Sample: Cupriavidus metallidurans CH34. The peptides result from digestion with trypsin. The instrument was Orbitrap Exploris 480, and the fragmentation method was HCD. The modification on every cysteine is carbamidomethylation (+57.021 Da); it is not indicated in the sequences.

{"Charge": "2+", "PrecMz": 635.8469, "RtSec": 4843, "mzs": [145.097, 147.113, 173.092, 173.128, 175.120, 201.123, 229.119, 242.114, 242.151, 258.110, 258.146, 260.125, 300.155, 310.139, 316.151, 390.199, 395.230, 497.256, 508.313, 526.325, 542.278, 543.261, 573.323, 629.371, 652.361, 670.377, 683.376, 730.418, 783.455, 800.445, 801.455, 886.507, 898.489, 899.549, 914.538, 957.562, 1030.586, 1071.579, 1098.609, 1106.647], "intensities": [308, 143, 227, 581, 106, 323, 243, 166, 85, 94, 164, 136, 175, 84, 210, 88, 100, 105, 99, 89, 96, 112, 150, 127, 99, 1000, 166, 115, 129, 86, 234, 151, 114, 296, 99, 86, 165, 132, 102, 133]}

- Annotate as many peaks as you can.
  - 670.377: y6
- 145.097: a2
- 173.092: b2
- 316.151: internal-SLD
- 242.114: b3-H2O
- 573.323: y5
- 147.113: y1
- 260.125: b3
- 783.455: y7
- 898.489: y8
- 1098.609: y10
- 652.361: y6-H2O
- 310.139: internal-PPD

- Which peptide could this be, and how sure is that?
  TASLDIPPDLTK
Certainty: 0.99
Alternative assignments: -

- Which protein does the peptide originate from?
  Lipoprotein (Rmet_1069, Q1LPH1), residues 52 to 63.